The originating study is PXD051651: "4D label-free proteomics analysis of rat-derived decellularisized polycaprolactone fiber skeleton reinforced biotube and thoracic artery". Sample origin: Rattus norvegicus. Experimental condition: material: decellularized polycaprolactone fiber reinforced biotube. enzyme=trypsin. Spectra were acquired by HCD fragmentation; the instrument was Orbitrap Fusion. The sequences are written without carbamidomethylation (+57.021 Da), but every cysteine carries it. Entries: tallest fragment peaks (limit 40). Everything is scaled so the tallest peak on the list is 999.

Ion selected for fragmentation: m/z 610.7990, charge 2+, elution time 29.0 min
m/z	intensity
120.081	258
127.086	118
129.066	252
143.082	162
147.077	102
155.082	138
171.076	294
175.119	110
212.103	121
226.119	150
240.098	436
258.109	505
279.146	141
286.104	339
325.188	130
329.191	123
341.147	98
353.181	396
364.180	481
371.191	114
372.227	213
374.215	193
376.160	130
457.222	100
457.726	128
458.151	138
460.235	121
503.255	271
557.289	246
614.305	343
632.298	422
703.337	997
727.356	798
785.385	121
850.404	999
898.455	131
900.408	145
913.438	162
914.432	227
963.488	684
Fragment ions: 175.119 = y1 +R, 374.215 = y4 +AGA, 503.255 = y5 +E, 632.298 = y6 +E, 703.337 = y7 +A, 850.404 = y8 +F, 963.488 = y9 +L, 258.109 = b2 +EQ, 371.191 = b3 +L, 240.098 = b2-H2O, 353.181 = b3-H2O, 900.408 = b8-H2O, 129.066 = internal AG, 120.081 = F immonium
First choice: EQLFAEEAGAR - 99%
PTMs: none
Formula: C52H81N15O19
Precursor error: +0.1 ppm
Cleavages seen: 7 of 10
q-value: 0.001